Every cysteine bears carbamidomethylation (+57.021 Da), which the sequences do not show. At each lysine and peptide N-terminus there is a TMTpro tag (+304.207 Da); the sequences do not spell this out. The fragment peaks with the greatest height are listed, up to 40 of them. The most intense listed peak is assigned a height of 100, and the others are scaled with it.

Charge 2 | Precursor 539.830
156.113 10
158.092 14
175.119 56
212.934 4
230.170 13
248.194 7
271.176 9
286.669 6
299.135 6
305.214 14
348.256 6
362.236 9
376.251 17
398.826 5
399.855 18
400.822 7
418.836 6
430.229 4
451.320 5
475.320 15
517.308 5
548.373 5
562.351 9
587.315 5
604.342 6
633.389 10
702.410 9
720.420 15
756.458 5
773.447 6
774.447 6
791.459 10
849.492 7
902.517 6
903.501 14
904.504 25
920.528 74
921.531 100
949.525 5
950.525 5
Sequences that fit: {"AVSASALR": "very high"}
Monoisotopic mass: 1077.6467 Da; Bonds covered: 7 of 7; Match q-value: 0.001; From protein: Spectrin beta chain, non-erythrocytic 2 (Sptbn2, Q9QWN8); Protein's organism: Rattus norvegicus
Labelled peaks: [(175.119, "y1 +R"), (517.308, "y5"), (604.342, "y6 +S"), (376.251, "b1 +A"), (475.320, "b2 +V"), (562.351, "b3 +S"), (633.389, "b4 +A"), (720.420, "b5 +S"), (791.459, "b6 +A"), (158.092, "y1-NH3"), (271.176, "y2-NH3"), (587.315, "y6-NH3"), (702.410, "b5-H2O"), (773.447, "b6-H2O"), (348.256, "a1"), (305.214, "whole tag"), (774.447, "b6-H2O iso1")]

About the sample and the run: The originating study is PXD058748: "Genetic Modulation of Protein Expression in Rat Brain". Sampled organism(s): Rattus norvegicus. Recorded for this sample: material: whole brain. The proteins had been digested by trypsin. The measurements used Orbitrap Fusion as the mass spectrometer and HCD for fragmentation.